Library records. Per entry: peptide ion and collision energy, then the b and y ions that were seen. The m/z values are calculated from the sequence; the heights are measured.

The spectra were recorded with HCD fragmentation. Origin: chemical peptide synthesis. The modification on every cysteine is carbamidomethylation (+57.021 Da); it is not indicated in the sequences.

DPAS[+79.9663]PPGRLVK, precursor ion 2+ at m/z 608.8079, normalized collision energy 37
147.1128 510 <y1>
213.0870 330 <b2>
284.1241 120 <b3>
383.7503 160 <y7^2>
467.2495 50 <y8^2>
572.3879 120 <y5>
669.4406 840 <y6>
766.4934 1000 <y7>
933.4918 80 <y8>

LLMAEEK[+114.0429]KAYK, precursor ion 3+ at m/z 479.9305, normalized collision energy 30
147.1128 90 <y1>
227.1754 150 <b2>
310.1761 70 <y2>
376.2267 20 <y5^2>
381.2133 60 <y3>
440.7480 20 <y6^2>
505.2693 120 <y7^2>
509.3082 50 <y4>
540.7878 400 <y8^2>
606.3081 1000 <y9^2>
662.8501 330 <y10^2>
751.4461 80 <y5>
880.4887 90 <y6>
1009.5313 110 <y7>
1080.5684 130 <y8>

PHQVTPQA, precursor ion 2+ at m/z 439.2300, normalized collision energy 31
218.1135 140 <y2>
231.6266 30 <b4^2>
235.1190 1000 <b2>
282.1505 200 <b5^2>
315.1663 490 <y3>
330.6768 80 <b6^2>
363.1775 650 <b3>
416.2140 50 <y4>
462.2459 490 <b4>
563.2936 700 <b5>
660.3464 70 <b6>

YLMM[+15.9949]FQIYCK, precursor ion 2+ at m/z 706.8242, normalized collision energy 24
147.1128 133 <y1>
277.1547 663 <b2>
307.1435 289 <y2>
408.1952 133 <b3>
470.2068 434 <y3>
503.2303 24 <y7^2>
555.2305 145 <b4>
568.7505 916 <y8^2>
583.2908 205 <y4>
625.2925 169 <y9^2>
702.2990 60 <b5>
711.3494 193 <y5>
830.3575 108 <b6>
858.4178 422 <y6>
943.4416 181 <b7>
1005.4532 506 <y7>
1106.5049 72 <b8>
1136.4938 1000 <y8>
1249.5778 60 <y9>
1266.5356 24 <b9>

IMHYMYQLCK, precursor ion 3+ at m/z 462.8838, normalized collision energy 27
147.1128 300 <y1>
273.1307 60 <b4^2>
307.1435 630 <y2>
356.1783 50 <y5^2>
382.1907 390 <b3>
420.2275 1000 <y3>
484.2119 40 <b7^2>
545.2541 490 <b4>
548.2861 550 <y4>
571.7597 380 <y8^2>
676.2946 750 <b5>
711.3494 630 <y5>
839.3578 250 <b6>
842.3899 150 <y6>
967.4164 110 <b7>
1005.4532 410 <y7>

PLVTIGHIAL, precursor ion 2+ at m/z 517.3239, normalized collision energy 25
132.1019 60 <y1>
203.1390 130 <y2>
211.1441 1000 <b2>
310.2125 370 <b3>
316.2231 50 <y3>
359.7159 510 <b7^2>
411.2602 110 <b4>
412.2554 30 <y8^2>
416.2580 730 <b8^2>
451.7766 990 <b9^2>
453.2820 50 <y4>
510.3035 250 <y5>
524.3442 50 <b5>
581.3657 30 <b6>
623.3875 170 <y6>
718.4246 270 <b7>
724.4352 600 <y7>
823.5036 960 <y8>
831.5087 110 <b8>
902.5458 70 <b9>
936.5877 190 <y9>

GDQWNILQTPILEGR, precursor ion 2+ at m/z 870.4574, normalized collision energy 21
175.1190 20 <y1>
232.1404 250 <y2>
301.1143 120 <b3>
361.1830 150 <y3>
474.2671 130 <y4>
487.1936 120 <b4>
601.2365 100 <b5>
684.4039 580 <y6>
714.3206 530 <b6>
720.4039 100 <y12^2>
785.4516 570 <y7>
827.4046 250 <b7>
841.9467 30 <y14^2>
913.5101 490 <y8>
1026.5942 1000 <y9>
1056.5109 250 <b9>
1139.6783 190 <y10>
1253.7212 220 <y11>
1266.6477 50 <b11>
1379.7318 50 <b12>
1439.8005 50 <y12>
1508.7744 90 <b13>

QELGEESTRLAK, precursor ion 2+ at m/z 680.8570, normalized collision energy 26
147.1128 270 <y1>
218.1499 180 <y2>
258.1085 680 <b2>
331.2340 100 <y3>
371.1925 330 <b3>
467.2536 30 <y8^2>
487.3351 80 <y4>
495.7644 170 <y9^2>
515.7437 30 <b9^2>
552.3064 620 <y10^2>
557.2566 50 <b5>
572.2856 90 <b10^2>
588.3828 120 <y5>
607.8042 410 <b11^2>
616.8277 140 <y11^2>
675.4148 320 <y6>
804.4574 480 <y7>
933.5000 230 <y8>
990.5214 1000 <y9>
1103.6055 860 <y10>
1143.5641 80 <b10>
1214.6012 180 <b11>
1232.6481 120 <y11>

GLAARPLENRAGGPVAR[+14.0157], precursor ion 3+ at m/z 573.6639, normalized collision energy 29
171.1128 110 <b2>
189.1346 200 <y1>
242.1499 70 <b3>
456.2621 1000 <y9^2>
469.2881 80 <b5>
513.3143 20 <y5>
539.8094 190 <b10^2>
570.3358 120 <y6>
625.8518 430 <y12^2>
632.3495 50 <b13^2>
641.3729 140 <y7>
730.4100 150 <b15^2>
765.9286 260 <b16^2>
774.9395 80 <y15^2>
808.4676 420 <b8>

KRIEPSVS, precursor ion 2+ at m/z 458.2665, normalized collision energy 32
106.0499 270 <y1>
205.1183 180 <y2>
264.1686 20 <b4^2>
285.2033 40 <b2>
312.6950 110 <b5^2>
356.2110 450 <b6^2>
389.2031 50 <y4>
405.7452 300 <b7^2>
527.3300 390 <b4>
624.3828 70 <b5>
711.4148 1000 <b6>
810.4832 180 <b7>

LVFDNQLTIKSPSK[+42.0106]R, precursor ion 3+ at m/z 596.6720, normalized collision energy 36
175.1190 140 <y1>
213.1598 290 <b2>
345.2245 20 <y2>
372.7218 50 <y6^2>
479.7876 60 <y8^2>
529.3093 520 <y4>
536.3297 70 <y9^2>
600.3589 40 <y10^2>
616.3413 910 <y5>
657.3804 190 <y11^2>
714.8939 250 <y12^2>
744.4363 830 <y6>
788.4281 530 <y13^2>
837.9623 60 <y14^2>
857.5203 430 <y7>
958.5680 1000 <y8>
1071.6521 400 <y9>
1199.7107 60 <y10>
1313.7535 20 <y11>

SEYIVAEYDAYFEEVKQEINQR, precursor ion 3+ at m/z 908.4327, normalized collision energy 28
175.1190 50 <y1>
217.0819 280 <b2>
380.1452 550 <b3>
417.2205 90 <y3>
493.2293 190 <b4>
530.3045 70 <y4>
592.2977 30 <b5>
659.3471 80 <y5>
710.3650 30 <y11^2>
787.4057 140 <y6>
791.8966 30 <y12^2>
827.4152 150 <y13^2>
884.9286 210 <y14^2>
915.5007 130 <y7>
966.4603 400 <y15^2>
1014.5691 80 <y8>
1030.9816 470 <y16^2>
1066.5001 1000 <y17^2>
1116.0344 880 <y18^2>
1143.6117 60 <y9>
1172.5764 260 <y19^2>
1254.1080 110 <y20^2>
1272.6543 110 <y10>
1419.7227 110 <y11>
1582.7860 60 <y12>

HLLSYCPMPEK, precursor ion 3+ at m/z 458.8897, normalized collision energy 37
147.1128 250 <y1>
187.1077 40 <y3^2>
251.1503 570 <b2>
276.1554 150 <y2>
364.2343 120 <b3>
373.2082 1000 <y3>
451.2664 210 <b4>
504.2487 120 <y4>
601.3014 200 <y5>
614.3297 60 <b5>